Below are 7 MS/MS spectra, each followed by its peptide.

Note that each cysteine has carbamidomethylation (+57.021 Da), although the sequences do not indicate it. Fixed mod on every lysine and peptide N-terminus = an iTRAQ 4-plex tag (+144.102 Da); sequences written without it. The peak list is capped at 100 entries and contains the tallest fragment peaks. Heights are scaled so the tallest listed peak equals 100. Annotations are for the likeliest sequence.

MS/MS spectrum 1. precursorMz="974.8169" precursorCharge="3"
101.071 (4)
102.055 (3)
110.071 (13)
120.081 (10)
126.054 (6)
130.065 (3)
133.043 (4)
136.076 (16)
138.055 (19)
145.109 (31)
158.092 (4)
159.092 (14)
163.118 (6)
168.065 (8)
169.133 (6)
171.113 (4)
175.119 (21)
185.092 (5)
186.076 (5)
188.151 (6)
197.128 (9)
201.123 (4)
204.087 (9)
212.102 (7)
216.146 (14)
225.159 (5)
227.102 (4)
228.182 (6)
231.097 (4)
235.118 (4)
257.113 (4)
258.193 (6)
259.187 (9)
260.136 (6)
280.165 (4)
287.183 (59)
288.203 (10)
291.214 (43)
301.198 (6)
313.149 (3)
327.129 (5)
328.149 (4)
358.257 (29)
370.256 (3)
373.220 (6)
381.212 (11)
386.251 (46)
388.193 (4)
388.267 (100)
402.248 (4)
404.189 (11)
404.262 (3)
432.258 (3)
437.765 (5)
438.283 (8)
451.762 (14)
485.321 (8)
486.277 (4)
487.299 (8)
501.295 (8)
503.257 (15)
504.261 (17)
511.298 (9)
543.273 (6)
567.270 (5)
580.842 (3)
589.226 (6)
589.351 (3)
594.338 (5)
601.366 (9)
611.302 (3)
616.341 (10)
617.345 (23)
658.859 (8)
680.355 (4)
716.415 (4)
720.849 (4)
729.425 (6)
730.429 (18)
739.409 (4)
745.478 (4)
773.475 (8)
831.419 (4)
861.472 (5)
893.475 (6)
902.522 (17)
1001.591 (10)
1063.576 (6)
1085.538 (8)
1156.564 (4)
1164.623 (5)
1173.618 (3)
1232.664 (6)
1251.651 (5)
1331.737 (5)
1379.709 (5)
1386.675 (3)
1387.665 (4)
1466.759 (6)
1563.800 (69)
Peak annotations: 291.214 [y1] | 388.267 [y2] | 260.136 [b1] | 388.193 [b2] | 773.475 [b4] | 902.522 [b5] | 451.762 [b5(2+)] | 1001.591 [b6] | 501.295 [b6(2+)] | 594.338 [b7(2+)] | 658.859 [b8(2+)] | 831.419 [b11(2+)] | 370.256 [y2-18] | 486.277 [y3-17] | 745.478 [a4] | 327.129 [int(DPN)] | 589.226 [int(PNDFD)] | 101.071 [Imm-Q] | 102.055 [Imm-E] | 120.081 [Imm-F] | 159.092 [Imm-W] | 145.109 [cleaved tag]
Candidate: DQLKEVWEETDGLDPNDFDPK
ID confidence: 0.99
Alternative assignments: nothing close
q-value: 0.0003

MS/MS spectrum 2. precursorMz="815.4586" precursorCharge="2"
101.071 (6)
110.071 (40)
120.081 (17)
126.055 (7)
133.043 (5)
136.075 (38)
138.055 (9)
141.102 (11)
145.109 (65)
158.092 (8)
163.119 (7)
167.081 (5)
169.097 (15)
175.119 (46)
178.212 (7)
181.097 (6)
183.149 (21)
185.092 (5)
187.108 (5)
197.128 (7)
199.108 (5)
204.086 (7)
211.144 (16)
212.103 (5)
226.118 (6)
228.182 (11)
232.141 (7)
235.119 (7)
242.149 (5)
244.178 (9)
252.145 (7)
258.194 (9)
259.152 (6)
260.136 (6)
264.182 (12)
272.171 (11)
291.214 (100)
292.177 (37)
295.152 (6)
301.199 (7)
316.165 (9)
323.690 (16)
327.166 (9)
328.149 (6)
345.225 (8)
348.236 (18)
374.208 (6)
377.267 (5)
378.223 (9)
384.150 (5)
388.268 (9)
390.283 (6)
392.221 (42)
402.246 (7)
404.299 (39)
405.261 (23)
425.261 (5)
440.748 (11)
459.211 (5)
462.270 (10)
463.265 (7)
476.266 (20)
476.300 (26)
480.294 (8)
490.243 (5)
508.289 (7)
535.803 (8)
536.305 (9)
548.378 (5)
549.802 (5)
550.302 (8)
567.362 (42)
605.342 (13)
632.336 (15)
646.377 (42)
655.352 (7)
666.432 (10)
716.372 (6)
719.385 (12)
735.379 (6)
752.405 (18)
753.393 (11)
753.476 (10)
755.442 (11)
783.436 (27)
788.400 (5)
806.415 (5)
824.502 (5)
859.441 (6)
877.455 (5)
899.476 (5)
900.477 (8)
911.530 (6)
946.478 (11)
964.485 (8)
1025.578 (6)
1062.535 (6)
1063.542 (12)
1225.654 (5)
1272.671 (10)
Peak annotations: 291.214 [y1] | 404.299 [y2] | 567.362 [y3] | 666.432 [y4] | 824.502 [y6] | 911.530 [y7] | 1025.578 [y8] | 1225.654 [y10] | 292.177 [b1] | 405.261 [b2] | 476.300 [b3] | 605.342 [b4] | 719.385 [b5] | 806.415 [b6] | 877.455 [b7] | 964.485 [b8] | 1063.542 [b9] | 788.400 [b6-18] | 859.441 [b7-18] | 946.478 [b8-18] | 264.182 [a1] | 377.267 [a2] | 120.081 [Imm-F] | 136.075 [Imm-Y] | 145.109 [cleaved tag]
Candidate: FLAENSASVYIK
ID confidence: 0.99
Alternative assignments: nothing close
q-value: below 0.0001

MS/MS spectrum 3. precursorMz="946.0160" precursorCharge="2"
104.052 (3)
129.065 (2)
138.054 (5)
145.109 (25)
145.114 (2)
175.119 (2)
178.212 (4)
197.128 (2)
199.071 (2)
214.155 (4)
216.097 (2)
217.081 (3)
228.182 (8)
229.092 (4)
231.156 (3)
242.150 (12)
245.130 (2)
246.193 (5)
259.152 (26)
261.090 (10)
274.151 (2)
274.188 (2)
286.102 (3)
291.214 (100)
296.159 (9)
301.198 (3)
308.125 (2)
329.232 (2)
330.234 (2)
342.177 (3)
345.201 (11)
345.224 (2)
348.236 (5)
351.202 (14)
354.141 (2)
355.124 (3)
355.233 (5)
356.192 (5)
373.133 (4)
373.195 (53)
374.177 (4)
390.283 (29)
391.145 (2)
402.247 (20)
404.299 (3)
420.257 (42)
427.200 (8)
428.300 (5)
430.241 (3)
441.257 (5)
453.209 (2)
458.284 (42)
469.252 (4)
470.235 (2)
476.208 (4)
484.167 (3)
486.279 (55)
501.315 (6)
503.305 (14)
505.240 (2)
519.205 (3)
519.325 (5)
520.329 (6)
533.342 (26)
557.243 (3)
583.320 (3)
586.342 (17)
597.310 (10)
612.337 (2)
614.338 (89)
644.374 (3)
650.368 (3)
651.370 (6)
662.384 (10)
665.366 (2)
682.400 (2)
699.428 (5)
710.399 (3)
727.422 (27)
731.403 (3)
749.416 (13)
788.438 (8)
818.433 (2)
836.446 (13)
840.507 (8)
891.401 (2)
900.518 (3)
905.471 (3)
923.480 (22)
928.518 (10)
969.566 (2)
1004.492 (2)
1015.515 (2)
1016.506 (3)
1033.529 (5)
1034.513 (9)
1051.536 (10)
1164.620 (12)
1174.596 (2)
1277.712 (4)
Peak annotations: 291.214 [y1] | 420.257 [y2] | 533.342 [y3] | 662.384 [y4] | 749.416 [y5] | 836.446 [y6] | 923.480 [y7] | 1051.536 [y8] | 1164.620 [y9] | 1277.712 [y10] | 259.152 [b1] | 373.195 [b2] | 486.279 [b3] | 614.338 [b4] | 727.422 [b5] | 840.507 [b6] | 274.188 [y1-17] | 402.247 [y2-18] | 644.374 [y4-18] | 731.403 [y5-18] | 818.433 [y6-18] | 905.471 [y7-18] | 1033.529 [y8-18] | 1034.513 [y8-17] | 469.252 [b3-17] | 597.310 [b4-17] | 710.399 [b5-17] | 231.156 [a1] | 345.201 [a2] | 458.284 [a3] | 586.342 [a4] | 699.428 [a5] | 199.071 [int(SE-18)] | 214.155 [int(LQ-28)] | 216.097 [int(QS)] | 217.081 [int(SE)] | 242.150 [int(LQ)] | 355.233 [int(LQI)] | 356.192 [int(NLQ)] | 391.145 [int(SSSE)] | 145.109 [cleaved tag]
Candidate: NNLQIIQSSSEIEK
ID confidence: 0.90
Alternative assignments: nothing close
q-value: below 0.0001

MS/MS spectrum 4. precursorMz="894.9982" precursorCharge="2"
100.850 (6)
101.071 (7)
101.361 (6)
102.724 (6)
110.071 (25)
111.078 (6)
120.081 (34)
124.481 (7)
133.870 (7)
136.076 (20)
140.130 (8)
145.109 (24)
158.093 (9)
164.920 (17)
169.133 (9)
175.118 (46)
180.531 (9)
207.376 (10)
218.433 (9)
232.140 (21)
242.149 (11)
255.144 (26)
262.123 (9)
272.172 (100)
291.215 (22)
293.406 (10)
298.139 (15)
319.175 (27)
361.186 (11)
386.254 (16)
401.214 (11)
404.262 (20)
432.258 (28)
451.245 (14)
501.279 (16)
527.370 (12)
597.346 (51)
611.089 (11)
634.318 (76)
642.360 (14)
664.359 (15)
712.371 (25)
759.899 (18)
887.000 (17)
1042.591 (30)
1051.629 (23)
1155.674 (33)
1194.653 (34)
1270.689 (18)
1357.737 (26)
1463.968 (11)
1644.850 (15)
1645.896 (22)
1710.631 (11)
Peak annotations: 175.118 [y1] | 272.172 [y2] | 401.214 [y3] | 642.360 [y5] | 1042.591 [y9] | 1155.674 [y10] | 1270.689 [y11] | 1357.737 [y12] | 232.140 [b1] | 319.175 [b2] | 432.258 [b3] | 634.318 [b5] | 158.093 [y1-17] | 255.144 [y2-17] | 501.279 [b4-18] | 404.262 [a3] | 242.149 [int(LQ)] | 101.071 [Imm-Q] | 145.109 [cleaved tag]
Candidate: SSLSDISSLLQIEPR
ID confidence: 0.99
Alternative assignments: nothing close
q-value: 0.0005

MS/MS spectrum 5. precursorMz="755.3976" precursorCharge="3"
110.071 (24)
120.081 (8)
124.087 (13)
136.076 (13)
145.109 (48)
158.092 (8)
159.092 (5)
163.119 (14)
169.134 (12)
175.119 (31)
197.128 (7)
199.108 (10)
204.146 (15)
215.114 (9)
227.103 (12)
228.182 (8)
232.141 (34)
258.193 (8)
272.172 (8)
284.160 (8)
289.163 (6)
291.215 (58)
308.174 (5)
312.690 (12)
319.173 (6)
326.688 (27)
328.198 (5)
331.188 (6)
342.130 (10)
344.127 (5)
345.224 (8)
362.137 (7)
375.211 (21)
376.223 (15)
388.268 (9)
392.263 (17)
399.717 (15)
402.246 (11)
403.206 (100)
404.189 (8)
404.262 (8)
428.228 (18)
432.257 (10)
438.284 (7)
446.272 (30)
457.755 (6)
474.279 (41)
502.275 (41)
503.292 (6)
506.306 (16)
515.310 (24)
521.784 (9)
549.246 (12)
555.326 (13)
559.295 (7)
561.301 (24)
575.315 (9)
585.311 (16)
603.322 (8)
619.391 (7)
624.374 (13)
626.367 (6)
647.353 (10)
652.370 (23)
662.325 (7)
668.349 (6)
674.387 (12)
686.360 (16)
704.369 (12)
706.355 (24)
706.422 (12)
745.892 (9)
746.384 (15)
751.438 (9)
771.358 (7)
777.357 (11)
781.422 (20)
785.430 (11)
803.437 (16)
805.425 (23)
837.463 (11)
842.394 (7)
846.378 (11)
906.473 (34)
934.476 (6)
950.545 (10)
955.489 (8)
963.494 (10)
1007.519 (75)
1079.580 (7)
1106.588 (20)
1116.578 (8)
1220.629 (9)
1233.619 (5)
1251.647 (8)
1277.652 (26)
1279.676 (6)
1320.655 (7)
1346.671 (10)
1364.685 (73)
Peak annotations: 291.215 [y1] | 392.263 [y2] | 555.326 [y3] | 781.422 [y5] | 955.489 [y7] | 1279.676 [y11] | 258.193 [b1] | 515.310 [b3] | 652.370 [b4] | 326.688 [b4(2+)] | 751.438 [b5] | 376.223 [b5(2+)] | 457.755 [b6(2+)] | 521.784 [b8(2+)] | 624.374 [a4] | 110.071 [Imm-H] | 136.076 [Imm-Y] | 159.092 [Imm-W] | 145.109 [cleaved tag]
Candidate: LWAHVYAGAPVSSPEYTK
ID confidence: 0.90
Alternative assignments: nothing close
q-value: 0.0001

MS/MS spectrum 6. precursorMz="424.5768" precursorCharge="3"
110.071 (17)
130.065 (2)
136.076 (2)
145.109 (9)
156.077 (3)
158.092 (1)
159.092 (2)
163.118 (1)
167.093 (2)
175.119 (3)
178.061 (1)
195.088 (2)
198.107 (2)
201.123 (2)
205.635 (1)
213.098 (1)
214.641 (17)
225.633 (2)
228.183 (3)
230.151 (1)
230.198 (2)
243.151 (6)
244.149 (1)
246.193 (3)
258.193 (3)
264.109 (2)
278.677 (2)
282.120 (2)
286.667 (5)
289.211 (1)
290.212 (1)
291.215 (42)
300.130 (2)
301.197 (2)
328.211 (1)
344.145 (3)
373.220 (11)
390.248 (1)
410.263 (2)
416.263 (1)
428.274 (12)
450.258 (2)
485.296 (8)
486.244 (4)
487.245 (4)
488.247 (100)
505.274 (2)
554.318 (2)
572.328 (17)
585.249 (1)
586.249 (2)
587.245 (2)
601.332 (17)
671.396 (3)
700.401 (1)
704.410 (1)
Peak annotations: 291.215 [y1] | 428.274 [y2] | 214.641 [y2(2+)] | 485.296 [y3] | 243.151 [y3(2+)] | 572.328 [y4] | 286.667 [y4(2+)] | 671.396 [y5] | 450.258 [y7(2+)] | 258.193 [b1] | 373.220 [b2] | 488.247 [b3] | 601.332 [b4] | 700.401 [b5] | 410.263 [y2-18] | 554.318 [y4-18] | 230.198 [a1] | 167.093 [int(GH-28)] | 195.088 [int(GH)] | 264.109 [int(SGH-18)] | 282.120 [int(SGH)] | 344.145 [int(DDI)] | 110.071 [Imm-H] | 145.109 [cleaved tag]
Candidate: IDDIVSGHK
ID confidence: 0.99
Alternative assignments: nothing close
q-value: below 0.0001

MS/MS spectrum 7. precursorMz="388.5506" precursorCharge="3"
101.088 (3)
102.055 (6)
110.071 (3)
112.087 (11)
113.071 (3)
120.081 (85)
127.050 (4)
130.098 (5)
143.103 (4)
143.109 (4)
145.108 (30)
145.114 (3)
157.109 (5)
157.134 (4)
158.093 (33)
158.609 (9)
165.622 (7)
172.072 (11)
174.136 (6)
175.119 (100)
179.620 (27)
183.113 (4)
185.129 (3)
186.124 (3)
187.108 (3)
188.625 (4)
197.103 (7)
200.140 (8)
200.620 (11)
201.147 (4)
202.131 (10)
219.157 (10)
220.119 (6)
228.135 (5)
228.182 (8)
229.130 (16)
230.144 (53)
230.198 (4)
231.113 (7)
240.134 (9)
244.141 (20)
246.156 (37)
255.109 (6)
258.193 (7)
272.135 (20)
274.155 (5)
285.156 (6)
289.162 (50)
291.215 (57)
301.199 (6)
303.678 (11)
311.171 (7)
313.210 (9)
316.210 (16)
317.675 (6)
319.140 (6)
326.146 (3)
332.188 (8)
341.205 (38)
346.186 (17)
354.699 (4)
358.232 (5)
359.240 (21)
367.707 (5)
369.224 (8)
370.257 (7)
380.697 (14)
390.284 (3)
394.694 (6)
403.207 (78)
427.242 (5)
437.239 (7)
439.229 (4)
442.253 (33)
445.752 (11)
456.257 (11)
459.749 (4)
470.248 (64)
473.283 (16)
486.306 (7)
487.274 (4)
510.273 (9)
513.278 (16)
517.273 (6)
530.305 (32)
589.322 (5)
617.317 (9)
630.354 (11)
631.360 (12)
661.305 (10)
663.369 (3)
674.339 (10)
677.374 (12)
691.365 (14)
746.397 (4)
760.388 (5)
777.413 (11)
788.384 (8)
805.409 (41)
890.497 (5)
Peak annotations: 175.119 [y1] | 246.156 [y2] | 359.240 [y3] | 473.283 [y4] | 530.305 [y5] | 677.374 [y6] | 202.131 [b1] | 358.232 [b2] | 179.620 [b2(2+)] | 487.274 [b3] | 244.141 [b3(2+)] | 317.675 [b4(2+)] | 691.365 [b5] | 346.186 [b5(2+)] | 805.409 [b6] | 403.207 [b6(2+)] | 459.749 [b7(2+)] | 157.109 [y1-18] | 158.093 [y1-17] | 229.130 [y2-17] | 456.257 [y4-17] | 513.278 [y5-17] | 341.205 [b2-17] | 470.248 [b3-17] | 617.317 [b4-17] | 674.339 [b5-17] | 788.384 [b6-17] | 394.694 [b6-17(2+)] | 174.136 [a1] | 663.369 [a5] | 777.413 [a6] | 157.134 [int(LA-28)] | 172.072 [int(GN)] | 185.129 [int(LA)] | 200.140 [int(NL-28)] | 228.135 [int(NL)] | 285.156 [int(GNL)] | 319.140 [int(FGN)] | 102.055 [Imm-E] | 112.087 [Imm-R-17] | 120.081 [Imm-F] | 145.108 [cleaved tag]
Candidate: GREFGNLAR
ID confidence: 0.99
Alternative assignments: nothing close
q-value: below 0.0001

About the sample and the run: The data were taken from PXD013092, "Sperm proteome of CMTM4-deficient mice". Organism: Mus musculus. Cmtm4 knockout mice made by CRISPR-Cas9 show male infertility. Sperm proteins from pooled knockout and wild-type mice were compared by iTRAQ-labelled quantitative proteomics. The enzyme used for digestion was trypsin. Analysis was carried out on Q Exactive.